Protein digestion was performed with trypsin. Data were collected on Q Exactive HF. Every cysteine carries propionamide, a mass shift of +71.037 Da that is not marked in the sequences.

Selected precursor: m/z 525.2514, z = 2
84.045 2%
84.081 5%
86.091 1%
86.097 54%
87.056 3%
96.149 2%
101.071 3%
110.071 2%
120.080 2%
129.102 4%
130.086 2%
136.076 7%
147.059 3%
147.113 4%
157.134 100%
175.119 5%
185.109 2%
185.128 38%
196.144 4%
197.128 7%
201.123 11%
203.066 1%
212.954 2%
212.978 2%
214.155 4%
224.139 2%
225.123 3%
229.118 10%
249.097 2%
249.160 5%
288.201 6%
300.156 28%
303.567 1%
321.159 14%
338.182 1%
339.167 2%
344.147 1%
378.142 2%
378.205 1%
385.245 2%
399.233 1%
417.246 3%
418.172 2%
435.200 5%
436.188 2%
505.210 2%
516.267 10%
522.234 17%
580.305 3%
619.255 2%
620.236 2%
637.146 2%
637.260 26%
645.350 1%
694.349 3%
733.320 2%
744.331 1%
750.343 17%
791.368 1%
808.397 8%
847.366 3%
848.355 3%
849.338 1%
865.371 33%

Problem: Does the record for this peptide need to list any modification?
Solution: The answer is no.

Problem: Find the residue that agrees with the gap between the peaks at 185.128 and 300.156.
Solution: The gap equals 115.028 and corresponds to aspartate (D), which has a residue mass of 115.027.

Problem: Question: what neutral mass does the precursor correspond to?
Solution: Evaluating 2 × (m/z − 1.00728) gives 1048.488 Da.

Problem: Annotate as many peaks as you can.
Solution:
a2	157.134
imm. L/I	86.097
b2	185.128
y7	865.371
b3	300.156
y5	637.260
y4	522.234
y6	750.343
y2	321.159
internal-LD-28	201.123
internal-LD	229.118
imm. K-17	84.081
y3	435.200
y1-18	129.102
y1	147.113
imm. N	87.056
y7-18	847.366
y5-17	620.236
y4-17	505.210
y1-17	130.086
y3-17	418.172
y5-18	619.255
y6-17	733.320
internal-DLD	344.147
internal-DS	203.066

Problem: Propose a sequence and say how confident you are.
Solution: ALDLDSNCK 99%

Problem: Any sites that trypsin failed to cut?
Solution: It has none.

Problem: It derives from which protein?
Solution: Stress-induced-phosphoprotein 1 (STIP1, Q3ZBZ8), residues 454 to 462.

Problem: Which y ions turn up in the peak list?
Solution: y1, y2, y3, y4, y5, y6 and y7.